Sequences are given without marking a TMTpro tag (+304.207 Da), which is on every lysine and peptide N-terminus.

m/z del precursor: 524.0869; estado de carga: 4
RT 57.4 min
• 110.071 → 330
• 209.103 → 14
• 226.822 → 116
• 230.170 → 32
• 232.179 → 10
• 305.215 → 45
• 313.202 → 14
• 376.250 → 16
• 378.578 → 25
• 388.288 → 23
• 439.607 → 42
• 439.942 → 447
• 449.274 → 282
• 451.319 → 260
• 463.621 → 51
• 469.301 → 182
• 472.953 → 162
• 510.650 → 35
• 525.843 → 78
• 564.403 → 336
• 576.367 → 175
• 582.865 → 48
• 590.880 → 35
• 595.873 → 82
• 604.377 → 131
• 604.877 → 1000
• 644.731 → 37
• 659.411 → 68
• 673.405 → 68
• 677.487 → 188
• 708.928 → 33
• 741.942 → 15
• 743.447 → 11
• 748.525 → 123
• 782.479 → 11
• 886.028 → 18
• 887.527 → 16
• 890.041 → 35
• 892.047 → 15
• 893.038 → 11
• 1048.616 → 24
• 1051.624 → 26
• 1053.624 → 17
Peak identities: 451.319: y1 +K, 564.403: y2 +L, 677.487: y3 +L, 748.525: y4 +A, 376.250: b1 +A, 469.301: b3 2+ +KE, 525.843: b4 2+ +L, 576.367: b5 2+ +T, 604.877: b6 2+ +G, 673.405: b7 2+ +H, 449.274: b7 3+, 708.928: b8 2+ +A, 472.953: b8 3+, 510.650: b9 3+ +L, 595.873: b6-H2O 2+, 209.103: internal HA, 110.071: imm H, 305.215: intact tag
Top hit: AKELTGHALLK
Match probability: 0.99
PTMs: only the fixed ones | Molecular formula: C77[13C]21H168N18[15N]6O24 | Theoretical neutral mass: 2092.3190 Da | Error: -0.2 ppm | Explained intensity: 73% | Bonds covered: 9 of 10 | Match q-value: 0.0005 | From protein: Small ribosomal subunit protein uS4A (rpsD1, Q6MJ35) | Position in protein: 84-94 | Order taken from the database: K2-E3

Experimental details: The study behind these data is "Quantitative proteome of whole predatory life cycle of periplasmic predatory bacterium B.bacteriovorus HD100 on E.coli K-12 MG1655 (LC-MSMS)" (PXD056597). Origin (species): Bdellovibrio bacteriovorus HD100. Sample details: strain: HD100 and K-12 MG1655; material: cell pellet; genotype: wild type; medium: Ca/HEPES buffer. The sample was digested using trypsin. Instrument of acquisition: Orbitrap Fusion Lumos.